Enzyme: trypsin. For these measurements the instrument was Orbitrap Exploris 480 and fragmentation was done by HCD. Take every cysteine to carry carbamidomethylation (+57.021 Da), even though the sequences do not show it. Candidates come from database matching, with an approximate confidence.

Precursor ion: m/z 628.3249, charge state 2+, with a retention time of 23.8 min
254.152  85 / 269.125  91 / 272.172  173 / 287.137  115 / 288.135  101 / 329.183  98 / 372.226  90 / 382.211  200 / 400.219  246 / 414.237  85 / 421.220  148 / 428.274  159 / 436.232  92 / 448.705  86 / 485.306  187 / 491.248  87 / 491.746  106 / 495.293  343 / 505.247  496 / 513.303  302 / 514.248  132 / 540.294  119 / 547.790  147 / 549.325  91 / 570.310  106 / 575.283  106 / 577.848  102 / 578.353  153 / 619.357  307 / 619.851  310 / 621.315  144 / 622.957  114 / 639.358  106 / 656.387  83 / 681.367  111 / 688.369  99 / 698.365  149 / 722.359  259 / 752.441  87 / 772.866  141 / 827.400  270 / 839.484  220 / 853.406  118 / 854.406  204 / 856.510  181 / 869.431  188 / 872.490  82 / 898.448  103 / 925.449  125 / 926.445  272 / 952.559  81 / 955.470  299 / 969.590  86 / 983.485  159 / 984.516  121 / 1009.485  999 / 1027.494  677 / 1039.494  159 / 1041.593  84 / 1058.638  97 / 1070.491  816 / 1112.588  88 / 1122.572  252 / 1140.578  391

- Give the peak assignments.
  m/z 269.125: internal GQT-H2O
m/z 287.137: internal GQT
m/z 436.232: b5
m/z 505.247: b11-H2O++
m/z 514.248: b11++
m/z 621.315: b7
m/z 722.359: b8
m/z 869.431: b9
m/z 898.448: a10
m/z 926.445: b10
m/z 1009.485: b11-H2O
m/z 1027.494: b11
m/z 1112.588: a12
m/z 1122.572: b12-H2O
m/z 1140.578: b12

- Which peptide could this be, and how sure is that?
  LGGAHGQTFGTLP
ID confidence: confident, 99%